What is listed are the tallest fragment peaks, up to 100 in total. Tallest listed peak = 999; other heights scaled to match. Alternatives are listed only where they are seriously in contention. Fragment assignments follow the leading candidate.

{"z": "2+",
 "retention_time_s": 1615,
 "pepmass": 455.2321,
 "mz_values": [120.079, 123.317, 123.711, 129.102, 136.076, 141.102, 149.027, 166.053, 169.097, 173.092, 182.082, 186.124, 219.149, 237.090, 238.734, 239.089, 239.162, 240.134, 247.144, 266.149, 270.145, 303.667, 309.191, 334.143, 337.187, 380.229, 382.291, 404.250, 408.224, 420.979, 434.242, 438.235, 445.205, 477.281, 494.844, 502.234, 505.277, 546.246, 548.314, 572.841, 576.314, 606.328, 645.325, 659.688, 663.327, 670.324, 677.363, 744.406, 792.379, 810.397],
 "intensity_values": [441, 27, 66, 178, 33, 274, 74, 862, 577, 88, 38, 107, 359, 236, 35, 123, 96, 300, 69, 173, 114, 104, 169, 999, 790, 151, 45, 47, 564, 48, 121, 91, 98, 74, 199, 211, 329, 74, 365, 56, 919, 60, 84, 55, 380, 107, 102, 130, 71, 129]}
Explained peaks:
y1 +M[+15.9949]: 166.053
y2 +A: 237.090
y3 +P: 334.143
y5 +PA: 502.234
y7 +PA: 670.324
b2 +AP: 169.097
b3 +A: 240.134
b4 +P: 337.187
b5 +A: 408.224
b6 +P: 505.277
b7 +A: 576.314
b9 +PA: 744.406
y2-CH4SO: 173.092
y3-CH4SO: 270.145
y5-CH4SO: 438.235
y7-CH4SO: 606.328
y8-CH4SO: 677.363
a2: 141.102
a4: 309.191
a5: 380.229
a6: 477.281
internal PAP: 266.149
internal PAPAP: 434.242
Shortlist:
- APAPAPAPAM[+15.9949] (99%)
Molecular formula: C40H64N10O12S; Calculated mass: 908.4426 Da; Cleavages seen: 8 of 9; Observed mass: 908.450 Da; Stretches of unproven order: A1-P2

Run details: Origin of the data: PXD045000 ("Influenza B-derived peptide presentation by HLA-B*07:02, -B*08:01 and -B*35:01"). This sample is of Homo sapiens origin. Experimental condition: strain: C1R.B*35:01; material: B-lymphoblastoid cells; genotype: transfected with HLA-B*35:01; treatment: uninfected; extract: HLA class I peptides immunopurified with W6/32 antibody; fraction: pool 8. The analysis was done without digesting the sample with a protease. Recorded on Q Exactive.